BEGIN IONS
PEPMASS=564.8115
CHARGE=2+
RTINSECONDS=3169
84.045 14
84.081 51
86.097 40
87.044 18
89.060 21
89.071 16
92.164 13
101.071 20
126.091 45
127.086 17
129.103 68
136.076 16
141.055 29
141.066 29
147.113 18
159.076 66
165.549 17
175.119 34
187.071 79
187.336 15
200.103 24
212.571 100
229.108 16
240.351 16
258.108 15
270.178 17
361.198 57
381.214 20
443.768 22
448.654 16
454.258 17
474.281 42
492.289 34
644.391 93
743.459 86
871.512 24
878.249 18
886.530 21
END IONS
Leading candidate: GEAQVK(ac)IWR [99%]
Modified residues: acetylation on K6
Monoisotopic mass: 1127.6087 Da
Protein match: Phosphoglycerate mutase 1 (Pgam1, Q9DBJ1)
Protein positions: 108-116
Species: Mus musculus
Specificity: one end was not made by the enzyme
Stretches of unproven order: G1-E2
Peak labels: 84.05 [imm E-H2O]; 86.10 [imm L/I]; 101.07 [imm Q]; 126.09 [imm K(ac)-NH3]; 159.08 [a2+]; 175.12 [y1+]; 187.07 [b2+]; 200.10 [internal AQ]; 258.11 [b3+]; 361.20 [y2+]; 474.28 [y3+]; 644.39 [y4+]; 743.46 [y5+]; 871.51 [y6+]

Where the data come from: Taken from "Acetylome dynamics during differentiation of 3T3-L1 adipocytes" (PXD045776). The material is from Mus musculus. The protease here was trypsin. The instrument used was Q Exactive HF.